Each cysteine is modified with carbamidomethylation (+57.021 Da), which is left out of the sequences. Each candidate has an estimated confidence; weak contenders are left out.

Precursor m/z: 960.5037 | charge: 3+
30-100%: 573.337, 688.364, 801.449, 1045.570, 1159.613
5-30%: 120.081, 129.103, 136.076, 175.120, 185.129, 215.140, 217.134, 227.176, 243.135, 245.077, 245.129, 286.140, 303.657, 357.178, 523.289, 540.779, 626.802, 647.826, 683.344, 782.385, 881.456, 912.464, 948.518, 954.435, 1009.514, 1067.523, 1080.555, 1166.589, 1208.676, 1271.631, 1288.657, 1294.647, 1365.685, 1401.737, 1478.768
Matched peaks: 175.120 y1 +R | 573.337 y5 | 286.140 b3 +LGD | 954.435 b9 | 1067.523 b10 +L | 1166.589 b11 +V | 1294.647 b12 +Q | 647.826 b12²⁺ | 1365.685 b13 +A | 683.344 b13²⁺ | 1478.768 b14 +I | 357.178 int(IEN) | 120.081 imm(F) | 136.076 imm(Y)
Top hit: LGDPAEYAHLVQAIIENPFLNGEVIR at M+1 - probable, 85%
Modified residues: none; Cleavages seen: 9 of 25; Residues the ladder does not order: L1-D3, P4-H9, I15-N21, G22-I25

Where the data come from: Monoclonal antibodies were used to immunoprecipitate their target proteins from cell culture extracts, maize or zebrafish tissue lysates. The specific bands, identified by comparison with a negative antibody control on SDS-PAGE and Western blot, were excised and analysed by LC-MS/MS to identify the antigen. Antibody cross-linked to CNBr-activated Sepharose 4B, pull-down from membrane or nuclear extracts; target band excised from Coomassie-stained SDS-PAGE, in-gel digested; LC-MS/MS on Q Exactive or LTQ Orbitrap Velos. Recorded for this sample: material: SDS-PAGE gel band of immunoprecipitate; treatment: immunoprecipitation with monoclonal antibody; extract: antibody pull-down, in-gel digest. Protease used: trypsin. Fragmentation type: HCD.